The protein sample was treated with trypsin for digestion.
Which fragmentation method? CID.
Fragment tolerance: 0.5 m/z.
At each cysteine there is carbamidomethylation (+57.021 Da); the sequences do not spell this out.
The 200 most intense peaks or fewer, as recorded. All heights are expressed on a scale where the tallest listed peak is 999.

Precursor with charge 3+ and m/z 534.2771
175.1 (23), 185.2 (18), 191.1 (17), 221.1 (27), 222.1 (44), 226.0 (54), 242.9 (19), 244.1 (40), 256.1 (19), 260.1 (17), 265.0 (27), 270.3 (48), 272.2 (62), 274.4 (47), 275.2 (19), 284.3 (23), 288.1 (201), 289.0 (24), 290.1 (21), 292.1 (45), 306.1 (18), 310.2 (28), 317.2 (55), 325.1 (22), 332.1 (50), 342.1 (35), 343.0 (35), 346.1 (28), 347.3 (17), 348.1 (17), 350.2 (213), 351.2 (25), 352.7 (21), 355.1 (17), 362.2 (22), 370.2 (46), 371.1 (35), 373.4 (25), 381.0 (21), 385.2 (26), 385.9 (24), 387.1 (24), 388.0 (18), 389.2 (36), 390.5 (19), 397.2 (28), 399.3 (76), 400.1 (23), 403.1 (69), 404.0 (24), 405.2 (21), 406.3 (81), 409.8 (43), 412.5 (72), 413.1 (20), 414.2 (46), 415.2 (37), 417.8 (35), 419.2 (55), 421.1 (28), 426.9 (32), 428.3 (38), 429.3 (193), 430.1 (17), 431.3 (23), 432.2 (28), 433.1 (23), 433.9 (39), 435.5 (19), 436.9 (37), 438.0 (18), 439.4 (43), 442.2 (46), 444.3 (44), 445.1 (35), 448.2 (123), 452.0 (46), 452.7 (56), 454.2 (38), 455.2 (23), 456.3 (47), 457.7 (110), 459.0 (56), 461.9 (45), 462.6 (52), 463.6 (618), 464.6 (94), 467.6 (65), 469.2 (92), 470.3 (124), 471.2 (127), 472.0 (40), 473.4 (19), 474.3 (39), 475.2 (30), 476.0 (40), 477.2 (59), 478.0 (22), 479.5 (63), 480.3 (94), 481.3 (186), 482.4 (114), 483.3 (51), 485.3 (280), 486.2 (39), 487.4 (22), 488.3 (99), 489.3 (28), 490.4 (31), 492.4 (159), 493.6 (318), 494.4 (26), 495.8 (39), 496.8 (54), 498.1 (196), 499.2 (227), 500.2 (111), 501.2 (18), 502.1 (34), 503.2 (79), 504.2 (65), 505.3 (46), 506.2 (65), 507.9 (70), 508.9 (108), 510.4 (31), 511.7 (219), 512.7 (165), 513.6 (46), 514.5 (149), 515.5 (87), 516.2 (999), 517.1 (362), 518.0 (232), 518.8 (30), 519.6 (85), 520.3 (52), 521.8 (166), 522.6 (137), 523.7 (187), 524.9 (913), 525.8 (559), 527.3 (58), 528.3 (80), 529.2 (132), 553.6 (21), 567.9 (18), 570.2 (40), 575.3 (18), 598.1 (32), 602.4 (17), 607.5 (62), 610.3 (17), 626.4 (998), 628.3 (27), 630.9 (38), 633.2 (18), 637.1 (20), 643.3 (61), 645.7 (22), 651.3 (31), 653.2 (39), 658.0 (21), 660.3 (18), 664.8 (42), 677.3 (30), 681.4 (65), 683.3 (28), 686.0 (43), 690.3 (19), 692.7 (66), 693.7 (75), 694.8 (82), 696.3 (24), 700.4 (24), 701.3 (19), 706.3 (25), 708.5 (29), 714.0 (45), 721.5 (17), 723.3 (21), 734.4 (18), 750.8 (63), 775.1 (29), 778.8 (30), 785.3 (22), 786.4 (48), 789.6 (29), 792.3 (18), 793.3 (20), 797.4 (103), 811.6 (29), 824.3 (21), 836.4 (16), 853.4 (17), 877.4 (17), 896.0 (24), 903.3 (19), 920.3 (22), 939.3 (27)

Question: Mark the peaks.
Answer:
- 175.1: y1 +R
- 317.2: y3 +AA
- 432.2: y4 +D
- 529.2: y5 +P
- 700.4: y7 +GN
- 797.4: y8 +P
- 626.4: y12(2+)
- 694.8: y13(2+) +H
- 463.6: y13(3+)
- 350.2: b3 +LVH
- 429.3: b4-H2O or b12(3+)
- 351.2: b3 13C

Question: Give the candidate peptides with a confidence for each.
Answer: LVHPDKNPGNPDAAR
Probability: 99%